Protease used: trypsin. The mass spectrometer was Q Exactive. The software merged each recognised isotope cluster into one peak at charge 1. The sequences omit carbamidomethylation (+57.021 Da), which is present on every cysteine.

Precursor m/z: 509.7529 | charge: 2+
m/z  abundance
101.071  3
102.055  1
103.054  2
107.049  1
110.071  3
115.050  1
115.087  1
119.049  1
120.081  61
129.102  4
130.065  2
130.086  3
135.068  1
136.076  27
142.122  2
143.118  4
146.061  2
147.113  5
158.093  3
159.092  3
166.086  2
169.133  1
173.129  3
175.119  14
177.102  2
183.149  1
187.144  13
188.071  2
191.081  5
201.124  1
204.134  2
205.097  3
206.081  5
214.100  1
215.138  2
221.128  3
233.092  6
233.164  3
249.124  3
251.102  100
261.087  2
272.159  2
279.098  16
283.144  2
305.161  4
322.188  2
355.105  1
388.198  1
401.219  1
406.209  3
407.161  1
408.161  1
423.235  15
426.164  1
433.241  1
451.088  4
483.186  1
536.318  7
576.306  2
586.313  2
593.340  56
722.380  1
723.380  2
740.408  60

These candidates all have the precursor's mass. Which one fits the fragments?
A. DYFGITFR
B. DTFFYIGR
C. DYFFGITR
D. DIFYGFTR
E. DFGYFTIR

It is A, DYFGITFR.

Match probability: 0.99
Peaks accounted for:
175.119 y1
322.188 y2
423.235 y3
536.318 y4
593.340 y5
740.408 y6
279.098 b2
426.164 b3
483.186 b4
158.093 y1-NH3
305.161 y2-NH3
406.209 y3-NH3
723.380 y6-NH3
261.087 b2-H2O
251.102 a2
177.102 int FG-CO
187.144 int IT-CO
205.097 int FG
215.138 int IT
221.128 int TF-CO
249.124 int TF
272.159 int GIT
120.081 Imm-F
136.076 Imm-Y